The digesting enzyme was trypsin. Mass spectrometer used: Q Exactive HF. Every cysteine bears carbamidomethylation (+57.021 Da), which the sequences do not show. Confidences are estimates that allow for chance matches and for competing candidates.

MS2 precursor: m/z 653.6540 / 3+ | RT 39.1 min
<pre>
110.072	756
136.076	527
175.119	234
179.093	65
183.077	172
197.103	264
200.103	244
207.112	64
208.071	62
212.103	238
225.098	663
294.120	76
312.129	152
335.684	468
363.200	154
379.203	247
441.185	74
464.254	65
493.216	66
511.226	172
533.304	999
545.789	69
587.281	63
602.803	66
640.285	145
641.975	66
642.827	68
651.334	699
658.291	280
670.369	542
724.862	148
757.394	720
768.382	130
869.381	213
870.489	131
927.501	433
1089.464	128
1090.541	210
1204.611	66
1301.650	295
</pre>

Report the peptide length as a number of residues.
Number of residues: 18.

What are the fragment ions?
y5 533.304, imm. H 110.072, y7 757.394, y12²⁺ 651.334, internal SH 225.098, y6 670.369, imm. Y 136.076, y6²⁺ 335.684, y9 927.501, y12 1301.650, b6 658.291, internal SH-CO 197.103, y7²⁺ 379.203, b2 200.103, internal PN 212.103, y1 175.119, b8 869.381, b5 511.226, b2-NH3 183.077, y3 363.200, internal SHS 312.129, y13²⁺ 724.862, b6-H2O 640.285, y8 870.489, y14²⁺ 768.382, b10 1089.464, internal SHS-H2O 294.120, y10²⁺ 545.789, y12-NH3²⁺ 642.827, b5-H2O 493.216, y11²⁺ 602.803, y11 1204.611, y9²⁺ 464.254

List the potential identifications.
AQSHSFPNYGLSHGLTSR - confident, 99%

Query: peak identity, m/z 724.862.
The ion y13²⁺ accounts for m/z 724.862: the last 13 residues (FPNYGLSHGLTSR), charge 2+.

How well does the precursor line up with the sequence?
m/z calculated: 653.6538. Resulting error: +0.4 ppm.

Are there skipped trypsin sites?
No.